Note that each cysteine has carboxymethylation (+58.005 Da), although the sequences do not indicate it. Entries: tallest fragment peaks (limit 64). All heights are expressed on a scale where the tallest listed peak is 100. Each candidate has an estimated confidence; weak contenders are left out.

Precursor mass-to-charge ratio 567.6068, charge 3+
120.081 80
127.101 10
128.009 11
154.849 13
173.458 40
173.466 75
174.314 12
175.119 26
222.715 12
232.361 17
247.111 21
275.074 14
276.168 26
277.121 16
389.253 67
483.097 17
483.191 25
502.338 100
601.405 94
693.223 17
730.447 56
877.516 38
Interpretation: LCCGLSMFEVILTR
Assignment confidence: 99%
PTMs: only the fixed ones
Theoretical neutral mass: 1699.7983 Da
Backbone bonds with an ion: 7 of 13
Order not fixed by the main ion series: L1-M7
Peak annotations: 175.119 [y1], 276.168 [y2], 389.253 [y3], 502.338 [y4], 601.405 [y5], 730.447 [y6], 877.516 [y7], 247.111 [a2], 277.121 [internal-FE], 120.081 [imm(F)]

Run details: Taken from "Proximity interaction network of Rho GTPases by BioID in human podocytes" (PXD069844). Sample: Homo sapiens. The sample: material: immortalized podocytes, streptavidin pulldown; treatment: BioID bait Rac1; genotype: nucleotide-free mutant. Digest: trypsin. Acquired on Orbitrap Fusion.